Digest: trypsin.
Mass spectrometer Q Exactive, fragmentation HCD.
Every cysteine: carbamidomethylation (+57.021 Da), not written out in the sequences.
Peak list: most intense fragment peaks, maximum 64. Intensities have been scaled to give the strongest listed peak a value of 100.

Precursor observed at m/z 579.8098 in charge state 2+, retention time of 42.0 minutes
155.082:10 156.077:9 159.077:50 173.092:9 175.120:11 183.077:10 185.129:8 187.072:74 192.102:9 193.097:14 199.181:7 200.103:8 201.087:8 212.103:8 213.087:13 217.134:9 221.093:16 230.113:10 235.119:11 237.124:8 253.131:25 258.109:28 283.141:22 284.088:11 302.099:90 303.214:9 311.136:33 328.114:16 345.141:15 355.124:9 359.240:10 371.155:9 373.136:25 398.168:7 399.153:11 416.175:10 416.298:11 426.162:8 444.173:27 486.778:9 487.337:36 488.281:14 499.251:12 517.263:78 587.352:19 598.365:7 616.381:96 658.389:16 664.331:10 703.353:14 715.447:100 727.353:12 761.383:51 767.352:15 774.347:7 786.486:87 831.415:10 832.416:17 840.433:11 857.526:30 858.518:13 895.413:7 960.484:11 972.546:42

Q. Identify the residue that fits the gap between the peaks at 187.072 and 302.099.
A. Observed difference: 115.027. Matching residue: aspartate (D). Residue mass: 115.027.

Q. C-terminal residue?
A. K, that is, lysine.

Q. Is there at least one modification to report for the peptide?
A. No, none to report.

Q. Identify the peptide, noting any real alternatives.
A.
- GEDAAVEALRK (99%)

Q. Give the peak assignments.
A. a2 at 159.077, internal-EA-28 at 173.092, internal-EA-18 at 183.077, internal-AL at 185.129, b2 at 187.072, internal-EA at 201.087, internal-DAA at 258.109, b3-18 at 284.088, b3 at 302.099, y2 at 303.214, a4 at 345.141, b4-18 at 355.124, b4 at 373.136, a5 at 416.175, y3 at 416.298, b5-18 at 426.162, b5 at 444.173, y9^2 at 486.778, y4 at 487.337, y5-18 at 598.365, y5 at 616.381, y6 at 715.447, y7 at 786.486, y8 at 857.526, y9 at 972.546